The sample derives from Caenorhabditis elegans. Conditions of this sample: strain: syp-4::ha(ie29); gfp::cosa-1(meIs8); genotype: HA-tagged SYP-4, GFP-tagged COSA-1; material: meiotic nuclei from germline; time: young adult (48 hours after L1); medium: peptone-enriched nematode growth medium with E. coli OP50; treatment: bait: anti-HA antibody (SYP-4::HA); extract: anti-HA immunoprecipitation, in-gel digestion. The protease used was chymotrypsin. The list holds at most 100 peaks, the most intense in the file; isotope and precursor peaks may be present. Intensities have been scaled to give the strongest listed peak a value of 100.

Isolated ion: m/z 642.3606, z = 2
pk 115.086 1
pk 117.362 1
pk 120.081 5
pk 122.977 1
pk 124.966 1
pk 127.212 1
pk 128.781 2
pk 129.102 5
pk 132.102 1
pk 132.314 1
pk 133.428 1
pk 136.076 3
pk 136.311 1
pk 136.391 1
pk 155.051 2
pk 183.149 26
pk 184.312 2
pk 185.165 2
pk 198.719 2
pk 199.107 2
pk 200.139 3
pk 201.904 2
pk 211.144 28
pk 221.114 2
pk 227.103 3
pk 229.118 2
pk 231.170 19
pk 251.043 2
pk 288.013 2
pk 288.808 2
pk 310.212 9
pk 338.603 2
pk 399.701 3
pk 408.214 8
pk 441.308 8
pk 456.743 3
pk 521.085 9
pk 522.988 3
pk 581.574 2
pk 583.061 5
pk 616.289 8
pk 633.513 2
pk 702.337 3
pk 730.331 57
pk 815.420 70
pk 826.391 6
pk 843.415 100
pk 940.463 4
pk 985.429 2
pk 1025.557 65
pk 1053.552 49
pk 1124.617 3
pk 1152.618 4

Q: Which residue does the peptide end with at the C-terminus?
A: Leucine or isoleucine, i.e. L/I.

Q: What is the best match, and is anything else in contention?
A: ARVC[+57.0215]ENIPIVL
Match probability: 99%

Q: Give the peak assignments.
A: y(1) 132.102; internal IP-CO 183.149; internal IP 211.144; y(2) 231.170; internal PIV 310.212; y(4) 441.308; b(5) 616.289; a(6) 702.337; b(6) 730.331; a(7) 815.420; b(7)-NH3 826.391; b(7) 843.415; b(8) 940.463; a(9) 1025.557; b(9) 1053.552; b(10) 1152.618

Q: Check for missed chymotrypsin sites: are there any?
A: Zero missed sites.

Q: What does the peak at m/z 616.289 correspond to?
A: m/z 616.289 is labelled b(5), which refers to the first 5 residues (ARVCE), charge 1+.